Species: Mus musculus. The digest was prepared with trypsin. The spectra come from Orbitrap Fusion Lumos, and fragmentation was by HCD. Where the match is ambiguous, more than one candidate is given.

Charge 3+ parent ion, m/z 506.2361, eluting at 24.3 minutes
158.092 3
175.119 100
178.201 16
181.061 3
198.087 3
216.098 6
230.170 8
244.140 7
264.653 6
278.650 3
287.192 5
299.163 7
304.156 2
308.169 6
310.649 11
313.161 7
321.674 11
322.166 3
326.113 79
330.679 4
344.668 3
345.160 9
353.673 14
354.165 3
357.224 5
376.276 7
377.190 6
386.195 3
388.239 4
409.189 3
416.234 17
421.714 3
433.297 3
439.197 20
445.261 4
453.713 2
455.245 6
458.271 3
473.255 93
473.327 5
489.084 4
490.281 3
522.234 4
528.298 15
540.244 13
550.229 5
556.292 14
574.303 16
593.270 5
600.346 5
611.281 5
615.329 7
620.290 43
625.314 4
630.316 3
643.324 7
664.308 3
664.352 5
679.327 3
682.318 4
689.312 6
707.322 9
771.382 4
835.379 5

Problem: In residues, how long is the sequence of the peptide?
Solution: 12 amino acid residues.

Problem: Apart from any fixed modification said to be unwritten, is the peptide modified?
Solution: Yes, the peptide has a TMT 6/10/11-plex tag on the N-terminus, oxidation on M4 and trioxidation on C11.

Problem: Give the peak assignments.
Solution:
y1 +R 175.119
y2 +C(+47.98) 326.113
y3 +I 439.197
y4 +T 540.244
y5 +A 611.281
y6 +A 682.318
b1 +(+229.16)-G 287.192
b2 +E 416.234
b3 +G 473.255
b4 +M(+15.99) 620.290
b5 +S 707.322
b6 +Q 835.379
y1-NH3 158.092
y4-H2O 522.234
y5-H2O 593.270
y6-H2O 664.308
b3-H2O 455.245
b4-CH4SO 556.292
b5-CH4SO 643.324
b5-H2O 689.312
b6-CH4SO 771.382
a2 388.239
a3 445.261
a5 679.327
int. SQ-H2O 198.087
int. SQ 216.098
whole tag 230.170

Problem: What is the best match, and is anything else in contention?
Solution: (+229.16)-GEGM(+15.99)SQAATIC(+47.98)R
Match probability: 0.90

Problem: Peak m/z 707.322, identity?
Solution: Ion b5 is the peak at m/z 707.322: the first 5 residues (GEGMS), charge 1+.

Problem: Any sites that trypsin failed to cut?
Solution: Zero missed sites.

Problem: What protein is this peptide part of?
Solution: Fumarylacetoacetase (Fah, P35505), residues 305 to 316.

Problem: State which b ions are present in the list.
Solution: b1, b2, b3, b4, b5 and b6.